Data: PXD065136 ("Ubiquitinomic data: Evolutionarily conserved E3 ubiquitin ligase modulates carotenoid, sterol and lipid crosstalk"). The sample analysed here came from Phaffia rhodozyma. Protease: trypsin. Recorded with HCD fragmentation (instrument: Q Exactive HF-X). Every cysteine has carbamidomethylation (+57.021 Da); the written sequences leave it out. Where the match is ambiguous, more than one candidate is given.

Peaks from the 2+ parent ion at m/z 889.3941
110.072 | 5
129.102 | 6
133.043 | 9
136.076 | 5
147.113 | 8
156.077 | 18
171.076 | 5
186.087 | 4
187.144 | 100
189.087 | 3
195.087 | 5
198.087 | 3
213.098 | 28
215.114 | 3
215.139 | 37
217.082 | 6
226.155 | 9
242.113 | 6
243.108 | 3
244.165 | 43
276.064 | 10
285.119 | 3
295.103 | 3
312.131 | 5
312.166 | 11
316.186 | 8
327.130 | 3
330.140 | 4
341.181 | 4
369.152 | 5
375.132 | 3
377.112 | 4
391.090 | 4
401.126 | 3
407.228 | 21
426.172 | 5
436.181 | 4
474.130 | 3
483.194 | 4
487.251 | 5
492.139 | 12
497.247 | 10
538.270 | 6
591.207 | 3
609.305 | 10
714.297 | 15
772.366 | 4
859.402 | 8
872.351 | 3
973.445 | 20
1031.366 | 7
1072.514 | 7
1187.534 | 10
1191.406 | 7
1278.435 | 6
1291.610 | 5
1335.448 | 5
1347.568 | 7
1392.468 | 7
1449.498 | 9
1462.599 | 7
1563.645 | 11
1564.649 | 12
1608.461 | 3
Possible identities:
1. TITDCDVNSYAMYPK: confident
PTMs: only the fixed ones
Elemental formula: C76H116N18O27S2
Mass error: +2.1 ppm
Explained intensity: 64%
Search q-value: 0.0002
From protein: Pyruvate carboxylase (A0A0F7SPN6)
Residues: 1020-1034
Species: Phaffia rhodozyma
Assignments: 147.113 y1 +K, 244.165 y2 +P, 407.228 y3 +Y, 538.270 y4 +M, 609.305 y5 +A, 772.366 y6 +Y, 859.402 y7 +S, 973.445 y8 +N, 1072.514 y9 +V, 1187.534 y10 +D, 1347.568 y11 +C, 1462.599 y12 +D, 1563.645 y13 +T, 215.139 b2 +TI, 316.186 b3 +T, 129.102 y1-H2O, 226.155 y2-H2O, 187.144 a2, 189.087 internal TD-CO, 217.082 internal TD, 276.064 internal DC, 375.132 internal CDV, 377.112 internal TDC, 391.090 internal DCD, 436.181 internal NSYA, 492.139 internal TDCD, 133.043 imm(C(cam)), 136.076 imm(Y), 1564.649 y13 13C